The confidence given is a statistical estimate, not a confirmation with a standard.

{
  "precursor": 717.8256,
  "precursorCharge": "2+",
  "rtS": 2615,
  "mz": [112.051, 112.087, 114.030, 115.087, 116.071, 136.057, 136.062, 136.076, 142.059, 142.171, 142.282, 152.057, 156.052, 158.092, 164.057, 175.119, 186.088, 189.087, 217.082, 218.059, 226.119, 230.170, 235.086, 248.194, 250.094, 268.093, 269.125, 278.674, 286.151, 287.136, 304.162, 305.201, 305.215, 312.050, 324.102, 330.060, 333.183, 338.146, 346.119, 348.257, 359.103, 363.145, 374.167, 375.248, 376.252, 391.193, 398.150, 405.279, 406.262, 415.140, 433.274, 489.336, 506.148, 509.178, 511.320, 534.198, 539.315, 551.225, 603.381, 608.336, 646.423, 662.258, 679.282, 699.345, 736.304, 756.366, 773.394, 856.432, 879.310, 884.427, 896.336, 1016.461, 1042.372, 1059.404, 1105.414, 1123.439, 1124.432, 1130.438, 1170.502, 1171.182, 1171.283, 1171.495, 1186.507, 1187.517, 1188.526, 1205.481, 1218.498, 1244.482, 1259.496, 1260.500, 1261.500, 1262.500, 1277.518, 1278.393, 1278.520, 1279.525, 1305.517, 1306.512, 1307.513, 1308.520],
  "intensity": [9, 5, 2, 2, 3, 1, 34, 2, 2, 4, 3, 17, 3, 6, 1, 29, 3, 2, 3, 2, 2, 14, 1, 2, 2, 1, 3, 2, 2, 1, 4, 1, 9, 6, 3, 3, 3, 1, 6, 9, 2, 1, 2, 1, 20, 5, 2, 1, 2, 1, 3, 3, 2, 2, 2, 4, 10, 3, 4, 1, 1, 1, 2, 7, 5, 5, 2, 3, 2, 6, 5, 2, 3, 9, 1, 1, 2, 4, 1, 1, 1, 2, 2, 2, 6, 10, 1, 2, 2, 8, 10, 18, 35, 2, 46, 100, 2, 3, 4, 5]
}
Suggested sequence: (+304.21)-AYC(+57.02)GQC(+57.02)SER
ID confidence: almost certain
Monoisotopic mass: 1433.6352 Da
Mass error: +1.0 ppm
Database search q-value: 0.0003
Protein match: Protein kinase C zeta type (PRKCZ, Q05513)
Protein's organism: Homo sapiens
Precursor neutral mass: 1433.637 Da
Residues the ladder does not order: none
Identified fragments: {"y1+": 175.119, "y2+": 304.162, "y3+": 391.193, "y4+": 551.225, "y5+": 679.282, "y6+": 736.304, "y7+": 896.336, "y8+": 1059.404, "b1+": 376.252, "b2+": 539.315, "b3+": 699.345, "b4+": 756.366, "b5+": 884.427, "y1-NH3+": 158.092, "y2-H2O+": 286.151, "y2-NH3+": 287.136, "y3-NH3+": 374.167, "y4-NH3+": 534.198, "y5-NH3+": 662.258, "y7-NH3+": 879.310, "y8-NH3+": 1042.372, "a1+": 348.257, "a2+": 511.320, "a5+": 856.432, "C(+57.02)GQ internal": 346.119, "C(+57.02)GQC(+57.02) internal": 506.148, "YC(+57.02)GQ internal": 509.178, "imm R-NH3": 112.087, "imm Y": 136.076, "intact tag": 305.215}

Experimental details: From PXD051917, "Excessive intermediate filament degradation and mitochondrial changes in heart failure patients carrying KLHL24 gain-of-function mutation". The sample originates from Homo sapiens. The digest was prepared with trypsin. Instrument = Orbitrap Exploris 480; fragmentation = HCD.